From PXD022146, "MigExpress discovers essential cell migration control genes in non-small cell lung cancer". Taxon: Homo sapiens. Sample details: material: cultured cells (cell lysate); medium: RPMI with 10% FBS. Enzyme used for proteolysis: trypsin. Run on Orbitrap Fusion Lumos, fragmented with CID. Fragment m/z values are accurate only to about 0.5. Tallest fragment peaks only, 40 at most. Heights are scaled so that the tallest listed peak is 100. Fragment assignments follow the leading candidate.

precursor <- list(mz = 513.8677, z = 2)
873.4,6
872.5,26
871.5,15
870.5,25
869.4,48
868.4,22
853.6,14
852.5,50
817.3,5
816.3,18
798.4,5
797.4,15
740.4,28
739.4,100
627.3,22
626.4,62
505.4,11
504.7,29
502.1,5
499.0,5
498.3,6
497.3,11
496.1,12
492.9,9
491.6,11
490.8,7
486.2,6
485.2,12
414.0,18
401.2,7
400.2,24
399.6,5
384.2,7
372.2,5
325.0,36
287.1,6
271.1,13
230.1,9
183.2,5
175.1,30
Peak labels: {"y1 +R": 175.1, "y3 +LI": 401.2, "y5 +IL": 627.3, "b1 +[+229.1629]-G": 287.1, "b2 +L": 400.2, "b4 +IL": 626.4, "b5 +L": 739.4, "b6 +I": 852.5, "y2-NH3": 271.1, "y3-NH3": 384.2, "a2": 372.2, "a3": 485.2, "precursor-H2O++": 504.7, "b6 M+1": 853.6}
Likeliest peptide: [+229.1629]-GLILLIR
Chance of being right: 50%
Runners-up: [+229.1629]-GLLLLLR (10%); [+229.1629]-GLLILLR (10%); [+229.1629]-GLILLLR (10%)
Measured neutral mass: 1025.721 Da